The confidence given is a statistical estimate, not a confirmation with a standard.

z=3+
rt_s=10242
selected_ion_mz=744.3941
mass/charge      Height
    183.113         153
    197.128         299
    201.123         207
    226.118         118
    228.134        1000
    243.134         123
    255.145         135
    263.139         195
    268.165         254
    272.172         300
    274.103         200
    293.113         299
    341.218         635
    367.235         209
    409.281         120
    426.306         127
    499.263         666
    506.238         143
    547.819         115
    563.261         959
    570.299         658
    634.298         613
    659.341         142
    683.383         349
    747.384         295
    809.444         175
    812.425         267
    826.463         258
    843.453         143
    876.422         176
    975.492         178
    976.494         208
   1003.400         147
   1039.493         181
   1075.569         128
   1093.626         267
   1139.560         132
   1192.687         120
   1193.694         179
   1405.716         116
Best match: LNLISGEVPVAVYELAGSM(ox)PR
Confidence: 99%
Next best: n/a
Modified residues: oxidation on M19
Molecular formula: C99H163N25O31S
Precursor mass error: -2.8 ppm
Share of listed intensity explained: 89%
Backbone bonds with an ion: 11 of 20
Precursor neutral mass: 2230.160 Da
Fragment assignments: internal IS-H2O = 183.113, internal VP = 197.128, internal IS = 201.123, b2 = 228.134, internal EL = 243.134, y2-NH3 = 255.145, internal VY = 263.139, internal PVA = 268.165, y2 = 272.172, internal SGE = 274.103, internal YE = 293.113, b3 = 341.218, internal VPVA = 367.235, y5-CH4SO = 499.263, y4 = 506.238, y5 = 563.261, y6-CH4SO = 570.299, y6 = 634.298, internal PVAVYE = 659.341, y7-CH4SO = 683.383, y7 = 747.384, b8-NH3 = 809.444, y8-CH4SO = 812.425, b8 = 826.463, y8 = 876.422, y9-CH4SO = 975.492, y9-CH4SO iso1 = 976.494, y9 = 1039.493, b11 = 1093.626, b12 = 1192.687, y13 = 1405.716

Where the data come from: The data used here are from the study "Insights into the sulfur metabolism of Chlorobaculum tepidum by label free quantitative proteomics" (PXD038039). Species sampled: Chlorobaculum tepidum TLS. Sample details: material: whole cell lysate; time: 40 hours post incubation. The peptides result from digestion with trypsin. Fragmentation mode: HCD.